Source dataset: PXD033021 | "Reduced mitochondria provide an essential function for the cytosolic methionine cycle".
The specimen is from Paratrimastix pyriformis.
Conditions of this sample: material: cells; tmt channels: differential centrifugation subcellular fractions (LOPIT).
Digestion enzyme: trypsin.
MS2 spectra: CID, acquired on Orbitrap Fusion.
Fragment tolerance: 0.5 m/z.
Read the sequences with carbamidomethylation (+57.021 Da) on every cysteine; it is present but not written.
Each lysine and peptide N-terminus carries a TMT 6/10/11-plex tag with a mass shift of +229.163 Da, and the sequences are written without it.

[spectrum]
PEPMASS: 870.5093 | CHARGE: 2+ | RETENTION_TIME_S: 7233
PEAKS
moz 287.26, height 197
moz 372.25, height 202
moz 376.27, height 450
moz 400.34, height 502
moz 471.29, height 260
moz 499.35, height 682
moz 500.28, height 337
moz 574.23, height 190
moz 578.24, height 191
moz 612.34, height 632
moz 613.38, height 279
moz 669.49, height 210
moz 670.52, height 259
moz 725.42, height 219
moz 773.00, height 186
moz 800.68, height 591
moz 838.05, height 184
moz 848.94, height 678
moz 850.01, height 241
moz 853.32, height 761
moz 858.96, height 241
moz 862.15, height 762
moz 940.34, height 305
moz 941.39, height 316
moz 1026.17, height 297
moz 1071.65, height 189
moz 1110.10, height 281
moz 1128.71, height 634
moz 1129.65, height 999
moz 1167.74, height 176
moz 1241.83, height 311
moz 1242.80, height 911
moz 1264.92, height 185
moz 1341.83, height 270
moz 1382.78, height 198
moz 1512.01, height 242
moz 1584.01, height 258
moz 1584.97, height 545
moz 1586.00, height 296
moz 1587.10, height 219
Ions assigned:
y5 853.32
b3 499.35
y8 1128.71
b4 612.34
b6 800.68
b2 400.34
y1 376.27
y9 1241.83
y6 940.34
b4 isotope 613.38
a3 471.29
y4 725.42
b5 669.49
a2 372.25
b1 287.26
y3 578.24
y7 1071.65
Suggested sequence: GLVIGMSQFTTK (0.99)
Modifications: only the fixed ones
Molecular formula: C73[13C]8H136N16[15N]2O21S
Theoretical neutral mass: 1739.0057 Da
Precursor mass error: -1.0 ppm
Matched intensity: 44%
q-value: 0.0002
Protein match: glycerol kinase (PAPYR_1216, A0ABQ8UWV7)
Position in protein: 366-377
Order taken from the database: none